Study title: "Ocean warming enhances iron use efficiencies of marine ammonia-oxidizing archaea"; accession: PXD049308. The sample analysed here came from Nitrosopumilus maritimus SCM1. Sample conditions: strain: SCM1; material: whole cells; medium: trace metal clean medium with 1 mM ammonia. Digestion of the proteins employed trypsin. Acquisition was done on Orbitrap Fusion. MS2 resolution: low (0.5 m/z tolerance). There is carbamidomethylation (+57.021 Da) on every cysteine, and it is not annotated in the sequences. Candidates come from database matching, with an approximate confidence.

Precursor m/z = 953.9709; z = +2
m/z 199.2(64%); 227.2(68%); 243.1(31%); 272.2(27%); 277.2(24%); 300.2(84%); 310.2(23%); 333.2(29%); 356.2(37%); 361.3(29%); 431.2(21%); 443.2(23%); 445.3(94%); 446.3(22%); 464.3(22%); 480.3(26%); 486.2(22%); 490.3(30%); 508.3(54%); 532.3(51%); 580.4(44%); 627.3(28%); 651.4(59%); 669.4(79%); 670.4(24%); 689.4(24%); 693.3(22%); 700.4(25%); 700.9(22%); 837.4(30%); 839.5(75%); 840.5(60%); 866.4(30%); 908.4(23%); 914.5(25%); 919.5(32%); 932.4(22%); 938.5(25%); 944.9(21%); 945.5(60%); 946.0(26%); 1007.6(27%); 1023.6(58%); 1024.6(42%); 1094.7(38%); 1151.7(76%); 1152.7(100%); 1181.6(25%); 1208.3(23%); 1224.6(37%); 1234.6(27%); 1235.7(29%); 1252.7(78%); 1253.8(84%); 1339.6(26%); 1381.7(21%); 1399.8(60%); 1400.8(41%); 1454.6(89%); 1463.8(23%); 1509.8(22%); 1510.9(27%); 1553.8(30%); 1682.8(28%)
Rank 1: SGSFEFTGAALGLHSPNSK
Match confidence: 99%
Mods: none; Calculated monoisotopic mass: 1905.9221 Da; Precursor error: +2.7 ppm; Intensity explained: 45%; Bonds covered: 9 of 18; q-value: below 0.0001; From protein: DUF7482 domain-containing protein (Nmar_1753, A9A2X2); Protein's organism: Nitrosopumilus maritimus; Residues the ladder does not order: S1-E5, A10-L11, G12-L13, P16-K19
Labelled peaks: 361.3 is b4-H2O+, 445.3 is y4+, 446.3 is y4+ isotope, 480.3 is a5+, 490.3 is b5-H2O+, 508.3 is b5+, 532.3 is y5+, 627.3 is a6+, 651.4 is y6-H2O+, 669.4 is y6+, 670.4 is y6+ isotope, 700.4 is y14++, 839.5 is y8+, 866.4 is b9-H2O+, 944.9 is prec-H2O++, 1023.6 is y10+, 1024.6 is y10+ isotope, 1094.7 is y11+, 1151.7 is y12+, 1234.6 is y13-H2O+, 1235.7 is y13-NH3+, 1252.7 is y13+, 1381.7 is y14-H2O+, 1399.8 is y14+, 1400.8 is y14+ isotope, 1510.9 is y15-H2O+